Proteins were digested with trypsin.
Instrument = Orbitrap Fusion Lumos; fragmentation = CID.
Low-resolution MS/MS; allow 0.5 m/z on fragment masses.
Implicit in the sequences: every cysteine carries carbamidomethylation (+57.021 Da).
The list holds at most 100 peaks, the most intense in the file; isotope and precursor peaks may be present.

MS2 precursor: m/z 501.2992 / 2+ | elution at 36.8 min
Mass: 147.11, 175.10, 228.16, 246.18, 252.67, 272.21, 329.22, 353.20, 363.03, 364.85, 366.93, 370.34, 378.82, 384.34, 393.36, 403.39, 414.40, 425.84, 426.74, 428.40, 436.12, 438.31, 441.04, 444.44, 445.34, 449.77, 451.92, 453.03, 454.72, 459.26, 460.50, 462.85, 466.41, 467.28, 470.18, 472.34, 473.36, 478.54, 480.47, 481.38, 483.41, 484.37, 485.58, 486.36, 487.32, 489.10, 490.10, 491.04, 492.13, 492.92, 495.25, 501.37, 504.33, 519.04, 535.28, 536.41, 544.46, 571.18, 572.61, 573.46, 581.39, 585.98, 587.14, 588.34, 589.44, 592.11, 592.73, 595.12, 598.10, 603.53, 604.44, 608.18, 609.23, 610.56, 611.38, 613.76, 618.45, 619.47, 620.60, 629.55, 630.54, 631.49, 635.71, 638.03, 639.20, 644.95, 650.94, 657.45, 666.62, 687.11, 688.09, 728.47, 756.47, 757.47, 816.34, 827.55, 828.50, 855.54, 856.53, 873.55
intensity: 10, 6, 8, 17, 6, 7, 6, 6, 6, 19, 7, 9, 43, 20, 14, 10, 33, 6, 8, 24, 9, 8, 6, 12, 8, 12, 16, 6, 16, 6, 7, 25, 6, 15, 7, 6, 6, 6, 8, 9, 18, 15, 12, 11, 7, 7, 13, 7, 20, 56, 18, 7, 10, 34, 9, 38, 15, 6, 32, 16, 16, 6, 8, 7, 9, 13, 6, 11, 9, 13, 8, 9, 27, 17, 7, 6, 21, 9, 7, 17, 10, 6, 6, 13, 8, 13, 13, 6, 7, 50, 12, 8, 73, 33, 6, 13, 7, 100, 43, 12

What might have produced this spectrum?
VGARPQFVK
Chance of being right: 99%

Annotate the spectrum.
mz,ion
147.11,y1
228.16,b3
246.18,y2
378.82,b7²⁺
384.34,b4
393.36,y3
451.92,y8²⁺
481.38,b5
504.33,y4-NH3
618.45,y5
619.47,y5 iso1
756.47,b7
757.47,b7 iso1
827.55,a8 or y7-H2O
855.54,b8
856.53,b8 iso1

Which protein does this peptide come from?
UDP-N-acetylglucosamine 2-epimerase (L860_08790, A0A9X5LSY9), residues 7 to 15; the same sequence is also encoded elsewhere (other genes: 1).

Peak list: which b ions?
b3, b4, b5, b7 and b8.

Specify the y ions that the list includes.
y1, y2, y3, y5 and y8.

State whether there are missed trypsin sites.
There are none.